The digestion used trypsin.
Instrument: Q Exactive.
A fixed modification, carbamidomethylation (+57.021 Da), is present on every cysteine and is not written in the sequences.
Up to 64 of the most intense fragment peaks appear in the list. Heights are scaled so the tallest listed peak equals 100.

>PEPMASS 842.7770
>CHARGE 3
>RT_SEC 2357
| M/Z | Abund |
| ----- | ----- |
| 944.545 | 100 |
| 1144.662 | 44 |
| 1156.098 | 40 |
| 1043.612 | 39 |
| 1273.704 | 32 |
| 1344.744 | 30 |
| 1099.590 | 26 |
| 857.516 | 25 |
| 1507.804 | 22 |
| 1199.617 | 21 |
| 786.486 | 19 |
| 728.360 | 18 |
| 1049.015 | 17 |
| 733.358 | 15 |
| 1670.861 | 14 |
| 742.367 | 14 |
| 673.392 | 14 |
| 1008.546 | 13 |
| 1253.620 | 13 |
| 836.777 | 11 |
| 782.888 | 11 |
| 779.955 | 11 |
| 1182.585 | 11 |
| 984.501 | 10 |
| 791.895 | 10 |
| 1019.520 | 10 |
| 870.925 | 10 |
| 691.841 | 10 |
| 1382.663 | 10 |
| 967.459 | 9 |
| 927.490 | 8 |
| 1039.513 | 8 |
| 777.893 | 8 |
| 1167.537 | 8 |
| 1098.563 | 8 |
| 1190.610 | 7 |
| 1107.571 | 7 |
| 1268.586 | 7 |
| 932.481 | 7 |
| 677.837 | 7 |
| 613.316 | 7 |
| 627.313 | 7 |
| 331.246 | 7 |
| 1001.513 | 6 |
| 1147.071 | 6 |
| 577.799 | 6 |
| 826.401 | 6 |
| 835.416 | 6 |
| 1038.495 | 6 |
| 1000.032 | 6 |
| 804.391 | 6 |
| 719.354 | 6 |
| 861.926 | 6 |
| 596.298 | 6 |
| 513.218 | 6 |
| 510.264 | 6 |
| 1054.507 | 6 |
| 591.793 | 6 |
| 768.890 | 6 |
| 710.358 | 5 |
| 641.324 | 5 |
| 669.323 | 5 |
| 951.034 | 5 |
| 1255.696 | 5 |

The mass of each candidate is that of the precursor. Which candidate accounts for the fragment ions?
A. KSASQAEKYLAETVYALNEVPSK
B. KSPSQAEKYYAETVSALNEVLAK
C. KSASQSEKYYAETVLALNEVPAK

B; KSPSQAEKYYAETVSALNEVLAK. Count the b and y ions that match: 9 for A, 30 for B and 3 for C.

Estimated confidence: almost certain
Identified fragments:
y6 673.392
y8 857.516
y9 944.545
y10 1043.612
y11 1144.662
y12 1273.704
y13 1344.744
y14 1507.804
y15 1670.861
y18^2 1000.032
y20^2 1107.571
y21^2 1156.098
y22^2 1199.617
b7 728.360
b9 1019.520
b9^2 510.264
b10 1182.585
b10^2 591.793
b11 1253.620
b11^2 627.313
b12 1382.663
b12^2 691.841
b13^2 742.367
b14^2 791.895
b15^2 835.416
b16^2 870.925
b18^2 984.501
b19^2 1049.015
b20^2 1098.563
b22^2 1190.610
y12-18 1255.696
b7-18 710.358
b9-18 1001.513
b13-18^2 733.358
b14-18^2 782.888
b15-18^2 826.401
b16-18^2 861.926
precursor-18^3 836.777
internal-PSQAEK 641.324